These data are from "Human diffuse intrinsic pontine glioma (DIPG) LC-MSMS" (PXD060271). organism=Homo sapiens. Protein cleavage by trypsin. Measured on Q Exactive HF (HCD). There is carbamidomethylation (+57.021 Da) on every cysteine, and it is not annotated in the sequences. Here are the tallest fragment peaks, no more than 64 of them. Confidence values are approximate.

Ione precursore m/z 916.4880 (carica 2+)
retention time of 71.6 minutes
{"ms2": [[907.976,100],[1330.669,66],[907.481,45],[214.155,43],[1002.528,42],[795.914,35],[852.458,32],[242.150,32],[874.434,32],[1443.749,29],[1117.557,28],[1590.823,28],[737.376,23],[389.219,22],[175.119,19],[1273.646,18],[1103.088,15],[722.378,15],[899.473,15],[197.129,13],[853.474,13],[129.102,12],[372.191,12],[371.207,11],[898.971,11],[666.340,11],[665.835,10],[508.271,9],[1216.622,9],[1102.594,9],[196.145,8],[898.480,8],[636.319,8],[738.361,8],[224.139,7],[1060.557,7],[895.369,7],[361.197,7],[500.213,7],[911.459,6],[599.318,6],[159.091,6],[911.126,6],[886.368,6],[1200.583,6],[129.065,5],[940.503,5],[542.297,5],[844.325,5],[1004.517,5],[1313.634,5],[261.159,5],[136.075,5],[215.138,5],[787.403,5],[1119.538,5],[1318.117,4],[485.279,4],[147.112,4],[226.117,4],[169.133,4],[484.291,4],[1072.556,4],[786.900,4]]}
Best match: QIFLGGVDKHTQFWR
Confidence: 99%
Alternatives: nothing close
PTMs: none
Monoisotopic mass: 1830.9529 Da
Mass error: +4.6 ppm
Share of listed intensity explained: 78%
Species: Homo sapiens
Precursor neutral mass: 1830.961 Da
Assigned peaks:
ion	m/z
y1	175.119
y2	361.197
y3	508.271
y4	636.319
y5	737.376
y6	874.434
y7	1002.528
y8	1117.557
y9	1216.622
y10	1273.646
y11	1330.669
y11^2	665.835
y12	1443.749
y12^2	722.378
y13	1590.823
y13^2	795.914
y14^2	852.458
b2	242.150
b3	389.219
y11-NH3	1313.634
y13-H2O^2	786.900
y13-NH3^2	787.403
b2-H2O	224.139
b3-H2O	371.207
b3-NH3	372.191
b4-H2O	484.291
b4-NH3	485.279
b5-NH3	542.297
b6-NH3	599.318
a2	214.155
precursor-H2O^2	907.481
precursor-NH3^2	907.976
IF internal	261.159
W immonium	159.091
y11^2 isotope	666.340